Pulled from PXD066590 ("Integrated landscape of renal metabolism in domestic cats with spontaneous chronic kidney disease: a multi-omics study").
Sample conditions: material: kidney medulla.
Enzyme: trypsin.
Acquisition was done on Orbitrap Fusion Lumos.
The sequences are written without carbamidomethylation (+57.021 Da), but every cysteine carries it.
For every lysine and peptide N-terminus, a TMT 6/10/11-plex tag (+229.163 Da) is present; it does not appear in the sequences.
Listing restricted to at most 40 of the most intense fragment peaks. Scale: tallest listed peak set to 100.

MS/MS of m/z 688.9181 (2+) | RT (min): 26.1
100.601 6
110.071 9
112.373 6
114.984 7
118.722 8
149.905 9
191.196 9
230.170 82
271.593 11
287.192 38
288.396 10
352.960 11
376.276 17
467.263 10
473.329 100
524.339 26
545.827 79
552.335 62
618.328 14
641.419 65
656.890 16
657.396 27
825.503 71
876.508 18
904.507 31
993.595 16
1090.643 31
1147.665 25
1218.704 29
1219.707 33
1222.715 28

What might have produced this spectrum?
- GPPAPSPAPK, probability 99%

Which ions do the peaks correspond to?
| m/z | ion |
|---|---|
| 230.170 | cleaved tag |
| 287.192 | b(1) |
| 376.276 | y(1) |
| 473.329 | y(2) |
| 524.339 | a(4) |
| 545.827 | y(9)^2+ |
| 552.335 | b(4) |
| 641.419 | y(4) |
| 825.503 | y(6) |
| 904.507 | b(8) |
| 993.595 | y(8) |
| 1090.643 | y(9) |

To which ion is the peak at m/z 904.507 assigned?
m/z 904.507 is assigned as b(8), that is, the first 8 residues (GPPAPSPA), charge 1+.